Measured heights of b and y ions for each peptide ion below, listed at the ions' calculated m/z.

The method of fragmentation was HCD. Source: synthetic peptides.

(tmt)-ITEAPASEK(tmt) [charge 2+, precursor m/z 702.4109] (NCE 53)
m=343.254 h=100 = b1
m=376.276 h=46 = y1
m=444.302 h=70 = b2
m=505.318 h=13 = y2
m=573.345 h=77 = b3
m=592.350 h=17 = y3
m=644.382 h=18 = b4
m=663.387 h=7 = y4
m=741.434 h=3 = b5
m=760.440 h=15 = y5
m=812.472 h=2 = b6
m=831.477 h=3 = y6

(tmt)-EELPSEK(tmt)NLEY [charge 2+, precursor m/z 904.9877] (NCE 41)
m=359.213 h=43 = b1
m=488.255 h=100 = b2
m=601.339 h=39 = b3
m=636.366 h=6 = b7 2+
m=693.387 h=11 = b8 2+
m=698.392 h=5 = b4
m=749.930 h=2 = b9 2+
m=785.424 h=24 = b5
m=814.451 h=2 = b10 2+
m=895.509 h=7 = y5
m=914.467 h=10 = b6
m=1024.551 h=3 = y6
m=1111.583 h=3 = y7
m=1208.636 h=14 = y8
m=1321.720 h=2 = y9

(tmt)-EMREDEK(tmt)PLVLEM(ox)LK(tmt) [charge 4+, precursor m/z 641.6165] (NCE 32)
m=245.184 h=3 = y2 2+
m=318.701 h=10 = y3 2+
m=323.681 h=3 = b3 2+
m=359.213 h=10 = b1
m=376.276 h=53 = y1
m=383.223 h=3 = y4 2+
m=388.202 h=2 = b4 2+
m=439.765 h=5 = y5 2+
m=445.716 h=43 = b5 2+
m=459.580 h=9 = b7 3+
m=489.360 h=41 = y2
m=491.931 h=2 = b8 3+
m=510.237 h=9 = b6 2+
m=529.625 h=17 = b9 3+
m=562.648 h=50 = b10 3+
m=600.343 h=72 = b11 3+
m=636.395 h=24 = y3
m=643.357 h=100 = b12 3+
m=688.866 h=3 = b7 2+
m=692.369 h=41 = b13 3+
m=730.063 h=17 = b14 3+
m=735.751 h=10 = y14 3+
m=765.438 h=19 = y4
m=772.996 h=5 = y9 2+
m=793.934 h=12 = b9 2+
m=837.517 h=16 = y10 2+
m=843.468 h=34 = b10 2+
m=878.522 h=10 = y5
m=900.010 h=19 = b11 2+
m=964.532 h=19 = b12 2+
m=1038.049 h=3 = b13 2+

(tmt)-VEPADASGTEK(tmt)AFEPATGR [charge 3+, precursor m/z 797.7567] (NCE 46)
m=175.119 h=34 = y1
m=232.140 h=11 = y2
m=329.239 h=75 = b1
m=333.188 h=10 = y3
m=404.225 h=5 = y4
m=458.281 h=75 = b2
m=501.278 h=100 = y5
m=555.334 h=6 = b3
m=603.346 h=5 = y9 2+
m=626.371 h=7 = b4
m=630.321 h=7 = y6
m=718.391 h=2 = y11 2+
m=741.398 h=35 = b5
m=746.901 h=1 = y12 2+
m=772.422 h=4 = b11 2+
m=777.389 h=8 = y7
m=790.418 h=1 = y13 2+
m=807.941 h=3 = b12 2+
m=812.435 h=6 = b6
m=825.936 h=3 = y14 2+
m=848.426 h=9 = y8
m=899.467 h=2 = b7
m=956.489 h=2 = b8
m=967.495 h=2 = y17 2+
m=1057.536 h=1 = b9
m=1186.579 h=2 = b10
m=1205.684 h=2 = y9
m=1334.727 h=2 = y10
m=1492.796 h=1 = y12

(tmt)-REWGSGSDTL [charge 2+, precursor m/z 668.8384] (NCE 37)
m=132.102 h=4 = y1
m=233.150 h=8 = y2
m=386.271 h=3 = b1
m=423.227 h=2 = b5 2+
m=451.738 h=3 = b6 2+
m=495.254 h=4 = b7 2+
m=515.314 h=3 = b2
m=552.767 h=100 = b8 2+
m=603.291 h=9 = b9 2+
m=902.468 h=1 = b6
m=989.500 h=1 = b7
m=1104.527 h=6 = b8

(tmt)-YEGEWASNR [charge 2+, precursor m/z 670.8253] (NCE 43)
m=175.119 h=100 = y1
m=289.162 h=17 = y2
m=376.194 h=16 = y3
m=393.234 h=41 = b1
m=447.231 h=14 = y4
m=522.276 h=29 = b2
m=579.298 h=20 = b3
m=633.310 h=31 = y5
m=708.340 h=84 = b4
m=762.353 h=3 = y6
m=819.374 h=24 = y7
m=894.419 h=20 = b5
m=948.417 h=9 = y8
m=965.457 h=9 = b6
m=1052.489 h=2 = b7

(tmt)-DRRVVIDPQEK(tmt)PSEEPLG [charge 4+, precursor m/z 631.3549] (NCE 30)
m=189.123 h=4 = y2
m=286.176 h=22 = y3
m=345.197 h=6 = b1
m=361.887 h=14 = b7 3+
m=428.272 h=1 = b5 2+
m=436.924 h=3 = b9 3+
m=479.939 h=2 = b10 3+
m=484.814 h=2 = b6 2+
m=542.327 h=100 = b7 2+
m=599.025 h=62 = b11 3+
m=654.883 h=2 = b9 2+
m=660.386 h=3 = b13 3+
m=703.400 h=11 = b14 3+
m=719.404 h=3 = b10 2+
m=728.346 h=4 = y7
m=746.415 h=61 = b15 3+
m=778.765 h=1 = b16 3+

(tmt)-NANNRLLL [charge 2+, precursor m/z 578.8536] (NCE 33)
m=132.102 h=5 = y1
m=245.186 h=28 = y2
m=344.213 h=31 = b1
m=358.270 h=2 = y3
m=400.222 h=95 = b5 2+
m=415.250 h=16 = b2
m=456.764 h=42 = b6 2+
m=513.306 h=100 = b7 2+
m=529.293 h=21 = b3
m=628.414 h=5 = y5
m=643.336 h=9 = b4
m=742.457 h=7 = y6
m=813.494 h=16 = y7

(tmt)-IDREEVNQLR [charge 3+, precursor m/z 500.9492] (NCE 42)
m=175.119 h=100 = y1
m=288.203 h=14 = y2
m=307.695 h=16 = b3 2+
m=315.190 h=1 = y5 2+
m=343.254 h=18 = b1
m=372.216 h=10 = b4 2+
m=416.262 h=12 = y3
m=436.737 h=56 = b5 2+
m=458.281 h=48 = b2
m=486.272 h=20 = b6 2+
m=522.283 h=32 = y8 2+
m=530.305 h=59 = y4
m=543.293 h=73 = b7 2+
m=579.797 h=9 = y9 2+
m=607.322 h=24 = b8 2+
m=629.373 h=43 = y5
m=758.416 h=21 = y6
m=872.468 h=4 = b5
m=887.458 h=23 = y7
m=971.536 h=2 = b6
m=1085.579 h=10 = b7

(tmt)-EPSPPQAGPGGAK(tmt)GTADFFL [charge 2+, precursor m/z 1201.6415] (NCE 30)
m=359.213 h=50 = b1
m=456.266 h=4 = b2
m=543.298 h=35 = b3
m=640.350 h=2 = b4
m=816.959 h=19 = b13 2+
m=833.444 h=1 = y15 2+
m=845.470 h=6 = b14 2+
m=865.462 h=15 = b6
m=881.970 h=5 = y16 2+
m=895.994 h=11 = b15 2+
m=930.496 h=100 = y17 2+
m=931.512 h=16 = b16 2+
m=936.499 h=22 = b7
m=974.012 h=3 = y18 2+
m=989.026 h=97 = b17 2+
m=993.520 h=14 = b8
m=1022.539 h=47 = y19 2+
m=1062.560 h=29 = b18 2+
m=1090.573 h=2 = b9
m=1127.630 h=9 = y8
m=1136.094 h=39 = b19 2+
m=1147.594 h=5 = b10
m=1198.667 h=3 = y9
m=1204.616 h=3 = b11
m=1255.688 h=4 = y10
m=1275.653 h=5 = b12
m=1312.710 h=2 = y11
m=1409.763 h=14 = y12
m=1466.784 h=20 = y13
m=1537.821 h=9 = y14
m=1632.911 h=1 = b13
m=1665.880 h=2 = y15
m=1762.932 h=6 = y16
m=1859.985 h=11 = y17

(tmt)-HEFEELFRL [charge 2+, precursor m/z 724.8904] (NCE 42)
m=132.102 h=8 = y1
m=288.203 h=18 = y2
m=367.229 h=76 = b1
m=386.695 h=44 = b4 2+
m=435.271 h=51 = y3
m=451.216 h=65 = b5 2+
m=496.272 h=87 = b2
m=507.758 h=5 = b6 2+
m=548.355 h=35 = y4
m=643.340 h=31 = b3
m=677.398 h=34 = y5
m=772.383 h=72 = b4
m=806.441 h=10 = y6
m=901.425 h=100 = b5
m=953.509 h=37 = y7
m=1014.509 h=24 = b6
m=1082.552 h=29 = y8
m=1161.578 h=12 = b7

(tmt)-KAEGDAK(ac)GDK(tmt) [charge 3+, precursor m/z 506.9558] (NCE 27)
m=279.676 h=1 = b3 2+
m=359.718 h=23 = y4 2+
m=365.700 h=5 = b5 2+
m=376.276 h=16 = y1
m=395.237 h=7 = y5 2+
m=401.219 h=4 = b6 2+
m=429.302 h=7 = b2
m=481.261 h=1 = y7 2+
m=486.272 h=25 = b7 2+
m=491.303 h=14 = y2
m=514.782 h=4 = b8 2+
m=548.324 h=100 = y3
m=558.345 h=6 = b3
m=572.296 h=1 = b9 2+
m=615.366 h=3 = b4
m=718.430 h=11 = y4
m=730.393 h=11 = b5
m=789.467 h=1 = y5
m=801.430 h=12 = b6

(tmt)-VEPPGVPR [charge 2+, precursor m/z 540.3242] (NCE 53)
m=175.119 h=55 = y1
m=263.161 h=2 = y5 2+
m=272.172 h=59 = y2
m=329.239 h=78 = b1
m=371.240 h=5 = y3
m=428.262 h=12 = y4
m=458.281 h=100 = b2
m=525.314 h=20 = y5
m=555.334 h=28 = b3
m=622.367 h=52 = y6
m=652.387 h=2 = b4
m=709.408 h=14 = b5